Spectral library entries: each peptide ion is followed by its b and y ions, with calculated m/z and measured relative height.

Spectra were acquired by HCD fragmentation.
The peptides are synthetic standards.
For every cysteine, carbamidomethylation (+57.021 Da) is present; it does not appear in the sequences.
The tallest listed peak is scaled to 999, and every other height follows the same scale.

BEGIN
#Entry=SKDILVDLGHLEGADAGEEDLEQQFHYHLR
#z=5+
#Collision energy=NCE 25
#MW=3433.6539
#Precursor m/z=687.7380
    175.119  45 (y1)
    216.134  55 (b2)
    288.203  36 (y2)
    331.161  42 (b3)
    363.196  20 (y5(2+))
    386.216  13 (b7(2+))
    425.262  58 (y3)
    436.730  51 (y6(2+))
    442.758  19 (b8(2+))
    444.245  53 (b4)
    457.570  55 (y10(3+))
    483.596  10 (b14(3+))
    495.913  41 (y11(3+))
    500.759  48 (y7(2+))
    521.939  36 (b15(3+))
    538.927  76 (y12(3+))
    539.798  20 (b10(2+))
    545.618  24 (b16(3+))
    557.329  89 (b5)
    564.625  18 (b17(3+))
    564.789  201 (y8(2+))
    581.941  12 (y13(3+))
    588.325  45 (y4)
    596.340  12 (b11(2+))
    600.948  60 (y14(3+))
    624.627  34 (y15(3+))
    629.310  566 (y9(2+))
    650.653  11 (b19(3+))
    656.398  75 (b6)
    660.862  104 (b12(2+))
    685.852  475 (y10(2+))
    689.372  89 (b13(2+))
    724.891  138 (b14(2+))
    725.384  179 (y5)
    743.365  999 (y11(2+))
    771.425  75 (b7)
    782.404  976 (b15(2+))
    807.887  931 (y12(2+))
    817.923  482 (b16(2+))
    846.434  645 (b17(2+))
    872.408  139 (y13(2+))
    884.509  38 (b8)
    900.919  256 (y14(2+))
    910.955  351 (b18(2+))
    927.095  35 (y24(3+))
    936.437  28 (y15(2+))
    960.118  15 (y25(3+))
    975.476  47 (b19(2+))
    993.951  12 (y16(2+))
    997.813  12 (y26(3+))
    1000.511  17 (y7)
    1032.990  146 (b20(2+))
    1089.532  19 (b21(2+))
    1128.570  14 (y8)
END

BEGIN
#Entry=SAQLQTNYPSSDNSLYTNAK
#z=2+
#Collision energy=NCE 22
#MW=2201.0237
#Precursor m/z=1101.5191
    147.113  13 (y1)
    218.150  40 (y2)
    287.135  140 (b3)
    332.193  64 (y3)
    400.219  131 (b4)
    433.241  149 (y4)
    528.278  119 (b5)
    596.304  142 (y5)
    629.325  91 (b6)
    709.388  34 (y6)
    743.368  86 (b7)
    796.420  45 (y7)
    901.913  58 (y16(2+))
    906.432  475 (b8)
    910.463  31 (y8)
    958.455  100 (y17(2+))
    1022.485  81 (y18(2+))
    1025.490  34 (y9)
    1090.516  12 (b10)
    1112.522  38 (y10)
    1177.548  13 (b11)
    1199.554  41 (y11)
    1296.607  999 (y12)
    1459.670  219 (y13)
    1573.713  134 (y14)
    1606.734  32 (b15)
    1674.761  163 (y15)
    1769.798  27 (b16)
    1802.819  50 (y16)
END

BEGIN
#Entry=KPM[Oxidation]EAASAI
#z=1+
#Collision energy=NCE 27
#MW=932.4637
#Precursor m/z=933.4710
    373.190  309 (b3)
    502.233  276 (b4)
    573.270  574 (b5)
    644.307  806 (b6)
    708.323  343 (y7)
    731.339  583 (b7)
    802.376  999 (b8)
    805.376  547 (y8)
END

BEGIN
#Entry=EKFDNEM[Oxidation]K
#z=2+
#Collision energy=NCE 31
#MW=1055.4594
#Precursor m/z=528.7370
    147.113  171 (y1)
    258.145  58 (b2)
    294.148  297 (y2)
    405.213  74 (b3)
    423.191  64 (y3)
    464.216  267 (y7(2+))
    520.240  540 (b4)
    537.234  226 (y4)
    634.283  19 (b5)
    652.261  333 (y5)
    763.326  52 (b6)
    799.329  999 (y6)
END